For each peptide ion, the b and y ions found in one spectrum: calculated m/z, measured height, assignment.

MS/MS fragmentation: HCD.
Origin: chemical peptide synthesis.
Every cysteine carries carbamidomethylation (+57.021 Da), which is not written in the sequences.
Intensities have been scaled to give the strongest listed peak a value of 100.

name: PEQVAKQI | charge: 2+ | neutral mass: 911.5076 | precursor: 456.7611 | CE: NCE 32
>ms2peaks
132.1019  13 <y1>; 227.1026  83 <b2>; 260.1605  24 <y2>; 355.1612  100 <b3>; 388.2554  31 <y3>; 391.2138  19 <b7++>; 454.2296  39 <b4>; 459.2926  24 <y4>; 525.2667  42 <b5>; 558.3610  14 <y5>;
653.3617  22 <b6>; 686.4196  15 <y6>; 781.4203  10 <b7>; 815.4622  19 <y7>

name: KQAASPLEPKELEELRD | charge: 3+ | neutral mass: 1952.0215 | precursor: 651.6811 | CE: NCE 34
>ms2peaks
134.0448  2 <y1>; 257.1608  17 <b2>; 290.1459  8 <y2>; 292.1635  8 <b6++>; 328.1979  9 <b3>; 399.2350  13 <b4>; 403.2299  55 <y3>; 486.2671  38 <b5>; 516.2720  23 <y8++>; 532.2725  26 <y4>;
564.7984  100 <y9++>; 583.3198  4 <b6>; 590.3220  4 <b11++>; 629.3197  4 <y10++>; 661.3151  32 <y5>; 685.8618  4 <y11++>; 696.4039  23 <b7>; 711.3854  2 <b13++>; 734.3881  59 <y12++>; 774.3992  51 <y6>;
777.9041  26 <y13++>; 813.4227  15 <y14++>; 825.4465  34 <b8>; 848.9412  55 <y15++>; 903.4418  72 <y7>; 912.9705  17 <y16++>; 1031.5367  17 <y8>; 1128.5895  91 <y9>; 1257.6321  11 <y10>; 1370.7162  2 <y11>;
1467.7689  6 <y12>

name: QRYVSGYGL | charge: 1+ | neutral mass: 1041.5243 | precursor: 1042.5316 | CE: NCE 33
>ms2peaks
285.1670  89 <b2>; 352.1867  11 <y3>; 448.2303  26 <b3>; 496.2402  19 <y5>; 547.2987  28 <b4>; 595.3086  12 <y6>; 634.3307  21 <b5>; 691.3522  18 <b6>; 758.3719  25 <y7>; 854.4155  19 <b7>;
911.4370  100 <b8>; 914.4730  23 <y8>

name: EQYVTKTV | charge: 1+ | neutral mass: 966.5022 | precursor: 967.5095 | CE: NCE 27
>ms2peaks
258.1085  60 <b2>; 347.2289  36 <y3>; 421.1718  83 <b3>; 448.2766  85 <y4>; 520.2402  50 <b4>; 621.2878  39 <b5>; 710.4083  37 <y6>; 850.4305  100 <b7>

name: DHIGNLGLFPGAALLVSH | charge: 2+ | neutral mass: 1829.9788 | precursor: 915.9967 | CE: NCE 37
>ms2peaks
156.0768  44 <y1>; 243.1088  40 <y2>; 253.0931  100 <b2>; 342.1772  13 <y3>; 366.1772  28 <b3>; 423.1987  7 <b4>; 455.2613  10 <y4>; 484.2534  1 <b9++>; 537.2416  14 <b5>; 561.2905  2 <b11++>;
568.3453  5 <y5>; 596.8091  3 <b12++>; 632.3276  5 <b13++>; 639.3824  3 <y6>; 650.3256  12 <b6>; 707.3471  13 <b7>; 710.4196  2 <y7>; 820.4312  17 <b8>; 864.4938  14 <y9>; 967.4996  22 <b9>;
1011.5622  3 <y10>; 1124.6462  2 <y11>; 1181.6677  2 <y12>; 1192.6110  2 <b12>; 1263.6481  5 <b13>; 1376.7321  2 <b14>

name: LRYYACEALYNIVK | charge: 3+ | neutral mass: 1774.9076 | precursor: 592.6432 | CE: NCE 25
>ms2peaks
147.1128  10 <y1>; 246.1812  9 <y2>; 270.1924  3 <b2>; 334.1818  8 <b5++>; 359.2653  3 <y3>; 375.2314  8 <y6++>; 410.7500  4 <y7++>; 414.1971  17 <b6++>; 473.3082  17 <y4>; 478.7184  31 <b7++>;
514.2369  31 <b8++>; 555.2866  12 <y9++>; 570.7789  5 <b9++>; 596.3191  15 <b4>; 636.3715  100 <y5>; 652.3106  2 <b10++>; 667.3562  60 <b5>; 709.3321  5 <b11++>; 749.4556  85 <y6>; 765.8741  7 <b12++>;
820.4927  67 <y7>; 827.3868  24 <b6>; 949.5353  34 <y8>; 956.4294  35 <b7>; 1027.4666  39 <b8>; 1109.5659  4 <y9>; 1140.5507  6 <b9>

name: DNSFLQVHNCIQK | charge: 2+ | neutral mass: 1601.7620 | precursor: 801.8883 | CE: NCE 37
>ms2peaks
147.1128  25 <y1>; 230.0771  100 <b2>; 275.1714  18 <y2>; 317.1092  71 <b3>; 388.2554  8 <y3>; 464.1776  13 <b4>; 548.2861  28 <y4>; 577.2617  12 <b5>; 662.3290  45 <y5>; 705.3203  2 <b6>;
799.3879  68 <y6>; 898.4564  33 <y7>; 941.4476  4 <b8>; 1026.5149  14 <y8>; 1055.4905  4 <b9>; 1139.5990  21 <y9>; 1215.5211  8 <b10>; 1286.6674  4 <y10>

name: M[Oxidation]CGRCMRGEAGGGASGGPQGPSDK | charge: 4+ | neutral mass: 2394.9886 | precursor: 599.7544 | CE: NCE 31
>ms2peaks
147.1128  9 <y1>; 252.1266  3 <y5++>; 262.1397  10 <y2>; 349.1718  7 <y3>; 364.6823  79 <y7++>; 393.1931  21 <y8++>; 421.7038  6 <y9++>; 446.2245  28 <y4>; 447.1756  3 <b12+++>; 465.2198  5 <y10++>;
466.1827  14 <b13+++>; 503.2460  88 <y5>; 513.1984  25 <b8++>; 518.8725  8 <b15+++>; 556.8868  2 <b17+++>; 577.7197  3 <b9++>; 631.3046  21 <y6>; 641.7490  5 <b11++>; 650.9310  3 <b20+++>; 670.2598  16 <b12++>;
698.7705  100 <b13++>; 728.3574  51 <y7>; 734.2891  87 <b14++>; 777.8051  24 <b15++>; 785.3788  23 <y8>; 806.3158  26 <b16++>; 834.8265  85 <b17++>; 842.4003  33 <y9>; 929.4323  13 <y10>; 947.3822  2 <b19++>

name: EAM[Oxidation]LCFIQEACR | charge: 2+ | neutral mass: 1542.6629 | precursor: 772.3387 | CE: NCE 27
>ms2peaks
175.1190  8 <y1>; 201.0870  2 <b2>; 335.1496  17 <y2>; 348.1224  36 <b3>; 406.1867  24 <y3>; 461.2065  7 <b4>; 535.2293  36 <y4>; 542.2391  4 <y8++>; 598.7812  3 <y9++>; 621.2371  6 <b5>;
663.2879  77 <y5>; 672.2989  12 <y10++>; 707.8174  2 <y11++>; 768.3055  7 <b6>; 776.3719  59 <y6>; 881.3896  5 <b7>; 923.4404  89 <y7>; 1009.4482  2 <b8>; 1083.4711  100 <y8>; 1196.5551  48 <y9>;
1343.5905  3 <y10>

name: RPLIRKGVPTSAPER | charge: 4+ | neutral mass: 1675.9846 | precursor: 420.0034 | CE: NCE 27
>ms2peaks
175.1190  12 <y1>; 201.1108  47 <y3++>; 236.6293  7 <y4++>; 280.1454  1 <y5++>; 304.1616  7 <y2>; 307.5433  1 <b8+++>; 339.8942  17 <b9+++>; 373.5768  29 <b10+++>; 379.1956  5 <y7++>; 401.2143  100 <y3>;
402.5874  14 <b11+++>; 426.2664  12 <b12+++>; 460.8112  19 <b8++>; 472.2514  15 <y4>; 559.2834  28 <y5>; 559.8615  6 <b10++>; 603.3775  11 <b11++>; 638.8961  7 <b12++>; 660.3311  4 <y6>

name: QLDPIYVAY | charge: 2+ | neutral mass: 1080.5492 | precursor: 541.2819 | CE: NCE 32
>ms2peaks
182.0812  100 <y1>; 242.1499  3 <b2>; 253.1183  32 <y2>; 357.1768  8 <b3>; 454.2296  4 <b4>; 567.3137  17 <b5>; 730.3770  43 <b6>; 829.4454  16 <b7>; 900.4825  6 <b8>